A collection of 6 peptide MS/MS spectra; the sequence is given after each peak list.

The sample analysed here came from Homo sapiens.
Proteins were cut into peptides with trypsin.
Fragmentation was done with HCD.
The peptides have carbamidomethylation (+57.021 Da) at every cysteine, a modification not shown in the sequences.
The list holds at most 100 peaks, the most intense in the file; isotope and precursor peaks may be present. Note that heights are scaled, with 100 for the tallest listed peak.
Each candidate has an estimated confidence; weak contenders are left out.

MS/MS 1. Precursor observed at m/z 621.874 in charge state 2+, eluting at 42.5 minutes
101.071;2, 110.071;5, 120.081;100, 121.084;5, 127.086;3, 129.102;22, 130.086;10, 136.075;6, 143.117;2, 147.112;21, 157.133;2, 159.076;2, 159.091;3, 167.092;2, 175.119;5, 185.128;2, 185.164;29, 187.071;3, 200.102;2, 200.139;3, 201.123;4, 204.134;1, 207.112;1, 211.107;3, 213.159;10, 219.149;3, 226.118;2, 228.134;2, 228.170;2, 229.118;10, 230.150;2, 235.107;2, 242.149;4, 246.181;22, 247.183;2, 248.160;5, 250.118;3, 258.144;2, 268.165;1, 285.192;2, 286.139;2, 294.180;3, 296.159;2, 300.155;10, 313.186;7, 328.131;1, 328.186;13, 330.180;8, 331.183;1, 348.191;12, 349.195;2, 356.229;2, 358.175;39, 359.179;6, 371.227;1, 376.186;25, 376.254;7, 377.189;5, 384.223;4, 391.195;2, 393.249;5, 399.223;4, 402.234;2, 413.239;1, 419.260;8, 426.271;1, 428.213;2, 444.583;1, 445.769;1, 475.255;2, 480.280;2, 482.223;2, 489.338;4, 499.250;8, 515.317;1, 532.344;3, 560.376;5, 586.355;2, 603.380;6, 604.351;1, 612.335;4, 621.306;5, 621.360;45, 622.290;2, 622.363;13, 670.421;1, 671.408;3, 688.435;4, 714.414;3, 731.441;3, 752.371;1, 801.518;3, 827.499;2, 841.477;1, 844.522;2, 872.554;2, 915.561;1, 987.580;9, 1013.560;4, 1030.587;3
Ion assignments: 101.071 [immonium Q], 129.102 [y1-H2O], 130.086 [y1-NH3], 147.112 [y1], 185.164 [a2], 213.159 [b2], 230.150 [y2-H2O], 248.160 [y2], 300.155 [int(LDA)], 313.186 [int(ALQ)], 328.186 [b3], 356.229 [int(AIK(carb))], 371.227 [a4], 384.223 [int(ALQA)], 399.223 [b4], 402.234 [y3-NH3], 413.239 [int(LDAL)], 419.260 [y3], 426.271 [int(LQAI)], 428.213 [int(DALQ)], 515.317 [y4-NH3], 532.344 [y4], 586.355 [y5-NH3], 603.380 [y5], 714.414 [y6-NH3], 731.441 [y6], 827.499 [y7-NH3], 844.522 [y7], 915.561 [y8], 1013.560 [y9-NH3], 1030.587 [y9]
Suggested sequence: VLDALQAIK(carb)TK - highly likely; alternatively (carb)-VLDALQAIKTK - less likely
The peaks do not settle the modification site.
Calculated mass: 1241.7343 Da
Source protein: Carbonic anhydrase 1 (CA1, P00915)
Protein positions: 161-171

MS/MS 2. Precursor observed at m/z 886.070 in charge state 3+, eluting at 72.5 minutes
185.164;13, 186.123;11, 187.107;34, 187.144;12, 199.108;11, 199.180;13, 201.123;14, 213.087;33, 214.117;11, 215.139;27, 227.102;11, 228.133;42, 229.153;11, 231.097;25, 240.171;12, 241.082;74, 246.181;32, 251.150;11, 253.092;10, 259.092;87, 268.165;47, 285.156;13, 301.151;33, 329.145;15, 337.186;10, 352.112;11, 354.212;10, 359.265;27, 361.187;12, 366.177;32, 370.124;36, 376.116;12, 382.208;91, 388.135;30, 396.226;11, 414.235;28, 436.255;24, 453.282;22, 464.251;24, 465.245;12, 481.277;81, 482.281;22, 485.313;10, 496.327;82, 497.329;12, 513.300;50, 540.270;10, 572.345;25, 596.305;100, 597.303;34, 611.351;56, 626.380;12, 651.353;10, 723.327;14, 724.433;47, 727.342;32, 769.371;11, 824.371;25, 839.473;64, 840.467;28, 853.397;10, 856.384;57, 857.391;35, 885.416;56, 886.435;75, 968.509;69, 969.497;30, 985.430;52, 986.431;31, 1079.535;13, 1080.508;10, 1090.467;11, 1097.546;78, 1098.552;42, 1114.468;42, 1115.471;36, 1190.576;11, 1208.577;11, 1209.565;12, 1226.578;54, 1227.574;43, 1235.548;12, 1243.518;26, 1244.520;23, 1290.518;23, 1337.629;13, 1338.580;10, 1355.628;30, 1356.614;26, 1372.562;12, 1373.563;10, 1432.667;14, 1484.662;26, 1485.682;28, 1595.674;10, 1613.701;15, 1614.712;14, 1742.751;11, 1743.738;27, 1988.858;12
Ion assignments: 187.107 [b2], 229.153 [y2-NH3], 246.181 [y2], 268.165 [int(PGL)], 285.156 [int(GLN)], 329.145 [int(NVD)], 354.212 [y6-NH3^2+], 359.265 [y3], 366.177 [int(IDH)], 370.124 [int(EEE-H2O)], 376.116 [int(DME)], 382.208 [int(PGLN)], 388.135 [int(EEE)], 436.255 [b5-H2O], 465.245 [int(DHLV)], 481.277 [int(PGLNV)], 482.281 [int(PGLNV) isotope], 496.327 [y4], 497.329 [y4 isotope], 540.270 [y9-H2O^2+], 596.305 [int(PGLNVD)], 597.303 [int(PGLNVD) isotope], 611.351 [y5], 724.433 [y6], 839.473 [y7], 968.509 [y8], 1079.535 [y9-H2O], 1080.508 [y9-NH3], 1097.546 [y9], 1098.552 [y9 isotope], 1208.577 [y10-H2O], 1209.565 [y10-NH3], 1226.578 [y10], 1227.574 [y10 isotope], 1337.629 [y11-H2O], 1338.580 [y11-NH3], 1355.628 [y11], 1484.662 [y12], 1595.674 [y13-H2O], 1613.701 [y13], 1614.712 [y13 isotope], 1742.751 [y14], 1988.858 [y16]
Suggested sequence: SVPGLNVDMEEEEEEEDIDHLVK picked at isotope +1 - highly likely
Calculated mass: 2654.1905 Da
Source protein: Synaptotagmin-like protein 4 (SYTL4, Q96C24)
Protein positions: 296-318

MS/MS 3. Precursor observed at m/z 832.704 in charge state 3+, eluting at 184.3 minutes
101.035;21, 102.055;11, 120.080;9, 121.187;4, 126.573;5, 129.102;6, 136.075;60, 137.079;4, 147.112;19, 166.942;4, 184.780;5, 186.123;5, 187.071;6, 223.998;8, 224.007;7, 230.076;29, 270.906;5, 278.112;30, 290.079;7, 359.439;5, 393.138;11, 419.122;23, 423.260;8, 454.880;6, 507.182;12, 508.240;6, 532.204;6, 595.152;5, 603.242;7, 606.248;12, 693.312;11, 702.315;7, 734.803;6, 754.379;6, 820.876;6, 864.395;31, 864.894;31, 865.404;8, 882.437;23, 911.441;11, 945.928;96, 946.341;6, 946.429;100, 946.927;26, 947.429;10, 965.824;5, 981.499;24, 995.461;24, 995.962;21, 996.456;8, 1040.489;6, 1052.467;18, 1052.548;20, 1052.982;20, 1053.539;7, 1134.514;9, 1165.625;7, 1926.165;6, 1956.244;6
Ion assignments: 101.035 [b1], 102.055 [immonium E], 120.080 [immonium F], 129.102 [y1-H2O], 136.075 [immonium Y], 137.079 [immonium Y isotope], 147.112 [y1], 230.076 [b2], 278.112 [int(YN)], 393.138 [b3], 423.260 [y3], 507.182 [b4], 606.248 [b5], 820.876 [y13^2+], 864.395 [y14^2+], 864.894 [y14^2+ isotope], 911.441 [y7], 945.928 [y15^2+], 946.429 [y15^2+ isotope], 946.927 [y15^2+ 2nd isotope], 947.429 [y15^2+ 3rd isotope], 995.461 [y16^2+], 995.962 [y16^2+ isotope], 996.456 [y16^2+ 2nd isotope], 1040.489 [y8]
Suggested sequence: (carb)-GEYNVYSTFQSHEPEFDYLK - almost certain
Calculated mass: 2495.0917 Da

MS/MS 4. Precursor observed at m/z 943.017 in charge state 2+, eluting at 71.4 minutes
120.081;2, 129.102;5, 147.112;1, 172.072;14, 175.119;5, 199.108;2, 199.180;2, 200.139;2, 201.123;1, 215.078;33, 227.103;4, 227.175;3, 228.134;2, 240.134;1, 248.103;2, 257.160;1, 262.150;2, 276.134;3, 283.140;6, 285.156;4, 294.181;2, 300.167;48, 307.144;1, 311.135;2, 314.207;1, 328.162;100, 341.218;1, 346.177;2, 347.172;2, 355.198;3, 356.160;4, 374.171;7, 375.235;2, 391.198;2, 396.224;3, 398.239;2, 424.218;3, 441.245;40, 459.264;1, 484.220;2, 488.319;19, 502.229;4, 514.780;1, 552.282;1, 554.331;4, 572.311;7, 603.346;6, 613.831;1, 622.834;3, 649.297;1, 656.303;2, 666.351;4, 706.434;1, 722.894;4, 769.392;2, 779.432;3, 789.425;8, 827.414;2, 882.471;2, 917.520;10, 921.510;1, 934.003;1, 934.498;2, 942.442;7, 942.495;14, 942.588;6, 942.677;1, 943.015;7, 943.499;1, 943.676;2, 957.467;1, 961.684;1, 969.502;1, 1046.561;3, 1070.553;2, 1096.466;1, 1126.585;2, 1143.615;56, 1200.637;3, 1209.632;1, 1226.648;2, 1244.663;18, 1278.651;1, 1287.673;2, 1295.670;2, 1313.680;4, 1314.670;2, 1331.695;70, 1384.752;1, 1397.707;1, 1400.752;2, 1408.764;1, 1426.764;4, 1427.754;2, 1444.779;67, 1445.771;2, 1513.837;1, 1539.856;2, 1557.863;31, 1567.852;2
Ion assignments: 175.119 [y1], 199.108 [int(TP)], 199.180 [int(II-CO)], 200.139 [int(NI-CO)], 201.123 [int(IS)], 215.078 [b2], 227.103 [int(PE)], 227.175 [int(II)], 228.134 [int(NI)], 262.150 [y2], 300.167 [a3], 311.135 [b3-NH3], 314.207 [int(IIS)], 328.162 [b3], 341.218 [int(NII)], 355.198 [int(PEK)], 375.235 [y3], 424.218 [b4-NH3], 441.245 [b4], 488.319 [y4], 514.780 [y8-H2O^2+], 554.331 [b5], 572.311 [y9^2+], 603.346 [y5], 613.831 [y10-H2O^2+], 622.834 [y10^2+], 656.303 [int(PEKWD)], 666.351 [y11^2+], 722.894 [y12^2+], 769.392 [int(PEKWDI)], 779.432 [y13^2+], 789.425 [y6], 917.520 [y7], 934.003 [prec-H2O^2+], 934.498 [prec-H2O^2+ isotope], 943.015 [prec^2+], 1046.561 [y8], 1126.585 [y9-NH3], 1143.615 [y9], 1226.648 [y10-H2O], 1244.663 [y10], 1313.680 [y11-H2O], 1331.695 [y11], 1397.707 [b12], 1426.764 [y12-H2O], 1444.779 [y12], 1445.771 [y12 isotope], 1539.856 [y13-H2O], 1557.863 [y13]
Suggested sequence: (carb)-GNIIISTPEKWDILSR - almost certain
Calculated mass: 1884.0105 Da
Source protein: U5 small nuclear ribonucleoprotein 200 kDa helicase (SNRNP200, O75643)
Protein positions: 1422-1437

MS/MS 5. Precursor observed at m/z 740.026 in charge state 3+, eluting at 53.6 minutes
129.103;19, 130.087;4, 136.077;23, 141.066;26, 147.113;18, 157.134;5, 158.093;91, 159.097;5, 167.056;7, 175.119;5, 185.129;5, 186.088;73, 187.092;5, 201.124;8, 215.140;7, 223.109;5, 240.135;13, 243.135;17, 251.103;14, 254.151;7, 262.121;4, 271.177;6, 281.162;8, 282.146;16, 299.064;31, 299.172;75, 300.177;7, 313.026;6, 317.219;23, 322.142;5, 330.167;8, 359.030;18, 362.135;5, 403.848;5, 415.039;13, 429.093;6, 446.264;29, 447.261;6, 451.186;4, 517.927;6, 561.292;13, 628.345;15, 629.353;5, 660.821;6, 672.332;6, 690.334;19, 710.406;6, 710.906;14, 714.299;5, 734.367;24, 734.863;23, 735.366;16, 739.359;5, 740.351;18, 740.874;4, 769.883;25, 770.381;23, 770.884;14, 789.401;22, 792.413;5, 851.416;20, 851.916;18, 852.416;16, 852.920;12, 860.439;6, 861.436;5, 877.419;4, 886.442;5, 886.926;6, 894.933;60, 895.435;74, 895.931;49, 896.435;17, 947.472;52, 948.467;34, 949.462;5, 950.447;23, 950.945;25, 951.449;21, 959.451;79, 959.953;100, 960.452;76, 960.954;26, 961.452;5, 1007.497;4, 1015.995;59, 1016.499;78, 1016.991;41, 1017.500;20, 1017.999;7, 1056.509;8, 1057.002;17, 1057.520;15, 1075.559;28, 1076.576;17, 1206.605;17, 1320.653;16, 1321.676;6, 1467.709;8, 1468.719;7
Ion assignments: 129.103 [y1-H2O], 130.087 [y1-NH3], 136.077 [immonium Y], 147.113 [y1], 158.093 [a2], 159.097 [a2 isotope], 186.088 [b2], 187.092 [b2 isotope], 271.177 [a3], 281.162 [b3-H2O], 282.146 [b3-NH3], 299.172 [b3], 300.177 [b3 isotope], 317.219 [y3], 322.142 [int(SYA)], 330.167 [int(LES)], 446.264 [y4], 451.186 [int(ESYA)], 561.292 [y5], 734.367 [prec-NH3^3+], 886.926 [b16^2+]
Suggested sequence: NALESYAFNM(ox)KSVVSDEGLK - highly likely
Calculated mass: 2217.0623 Da
Source protein: Heat shock 70 kDa protein 1-like (HSPA1L, P34931)
Protein positions: 542-561

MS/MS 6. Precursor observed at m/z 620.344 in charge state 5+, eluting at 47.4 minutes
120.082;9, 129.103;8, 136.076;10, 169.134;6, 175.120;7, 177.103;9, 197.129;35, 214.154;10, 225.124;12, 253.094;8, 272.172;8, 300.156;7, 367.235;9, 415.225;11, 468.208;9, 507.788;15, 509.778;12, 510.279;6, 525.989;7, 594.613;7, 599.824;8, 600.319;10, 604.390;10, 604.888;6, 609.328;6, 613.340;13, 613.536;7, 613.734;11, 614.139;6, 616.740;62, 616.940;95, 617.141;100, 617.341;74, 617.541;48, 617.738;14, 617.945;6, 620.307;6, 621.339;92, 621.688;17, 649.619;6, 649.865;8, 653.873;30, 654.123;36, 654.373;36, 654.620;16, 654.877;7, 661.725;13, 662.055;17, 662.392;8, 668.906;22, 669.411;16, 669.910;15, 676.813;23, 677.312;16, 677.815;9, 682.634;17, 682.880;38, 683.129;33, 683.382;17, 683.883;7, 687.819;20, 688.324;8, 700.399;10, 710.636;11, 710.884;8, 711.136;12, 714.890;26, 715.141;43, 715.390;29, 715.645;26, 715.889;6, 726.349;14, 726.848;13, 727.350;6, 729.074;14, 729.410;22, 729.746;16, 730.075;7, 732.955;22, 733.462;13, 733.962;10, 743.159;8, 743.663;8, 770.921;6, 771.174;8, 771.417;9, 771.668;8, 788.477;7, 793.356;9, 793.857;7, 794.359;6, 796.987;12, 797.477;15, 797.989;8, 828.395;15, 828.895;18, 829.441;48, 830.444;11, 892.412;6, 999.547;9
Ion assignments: 136.076 [immonium Y], 175.120 [y1], 214.154 [a2], 225.124 [b2-NH3], 468.208 [b4-H2O], 604.390 [y10^2+], 604.888 [y10^2+ isotope], 616.740 [prec-H2O^5+], 616.940 [prec-NH3^5+], 617.141 [prec-NH3^5+ isotope], 617.341 [prec-NH3^5+ 2nd isotope], 617.541 [prec-NH3^5+ 3rd isotope], 661.725 [y16^3+], 662.055 [y16^3+ isotope], 662.392 [y16^3+ 2nd isotope], 668.906 [y11^2+], 669.411 [y11^2+ isotope], 669.910 [y11^2+ 2nd isotope], 687.819 [b12-H2O^2+], 688.324 [b12-H2O^2+ isotope], 729.074 [y18^3+], 729.410 [y18^3+ isotope], 729.746 [y18^3+ 2nd isotope], 730.075 [y18^3+ 3rd isotope], 732.955 [y12^2+], 733.462 [y12^2+ isotope], 733.962 [y12^2+ 2nd isotope], 788.477 [y13-NH3^2+], 796.987 [y13^2+]
Suggested sequence: QLEDGRTLSDYNIQKESTLHLVLRLR - highly likely
Calculated mass: 3096.6680 Da